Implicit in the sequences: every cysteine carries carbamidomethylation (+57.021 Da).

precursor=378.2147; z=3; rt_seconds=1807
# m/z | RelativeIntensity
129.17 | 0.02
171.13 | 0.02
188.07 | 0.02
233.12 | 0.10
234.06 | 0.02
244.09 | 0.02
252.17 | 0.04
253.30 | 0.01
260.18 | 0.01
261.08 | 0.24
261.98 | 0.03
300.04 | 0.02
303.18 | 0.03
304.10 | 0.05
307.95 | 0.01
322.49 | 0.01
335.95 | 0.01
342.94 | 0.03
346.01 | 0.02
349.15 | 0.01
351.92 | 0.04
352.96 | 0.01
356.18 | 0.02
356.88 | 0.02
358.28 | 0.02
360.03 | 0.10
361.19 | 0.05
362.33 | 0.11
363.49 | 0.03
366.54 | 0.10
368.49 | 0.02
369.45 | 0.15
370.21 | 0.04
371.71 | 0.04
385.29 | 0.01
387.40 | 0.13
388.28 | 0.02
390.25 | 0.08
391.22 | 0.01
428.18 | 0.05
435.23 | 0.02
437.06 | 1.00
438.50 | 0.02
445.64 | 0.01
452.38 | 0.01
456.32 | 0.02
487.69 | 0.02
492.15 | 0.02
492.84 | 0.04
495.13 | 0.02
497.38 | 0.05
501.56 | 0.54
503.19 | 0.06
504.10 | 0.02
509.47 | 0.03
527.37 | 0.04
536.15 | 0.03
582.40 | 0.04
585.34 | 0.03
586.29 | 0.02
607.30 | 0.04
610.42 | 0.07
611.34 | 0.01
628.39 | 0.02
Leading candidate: MEVAAKLSGAR - 0.99
Modifications: none
Theoretical neutral mass: 1131.6070 Da
Precursor mass error: +13.4 ppm
Share of listed intensity explained: 60%
Backbone bonds with an ion: 7 of 10
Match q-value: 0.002
Measured neutral mass: 1131.622 Da
Peaks accounted for: 437.06 -> y9++ | 501.56 -> y10++ | 261.08 -> b2 | 387.40 -> y8++ | 360.03 -> b3 | 233.12 -> a2 | 390.25 -> y4 | 503.19 -> y5 | 351.92 -> y7++ | 303.18 -> y3 | 504.10 -> y5 iso1 | 391.22 -> y4 iso1

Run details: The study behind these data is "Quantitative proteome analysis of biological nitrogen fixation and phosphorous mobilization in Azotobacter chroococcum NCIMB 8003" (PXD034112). Sample details: organism: Azotobacter chroococcum; strain: NCIMB 8003; material: cells. The peptides come from proteins digested with trypsin. Instrument = Orbitrap Fusion; fragmentation = CID. MS2 resolution: low (0.5 m/z tolerance).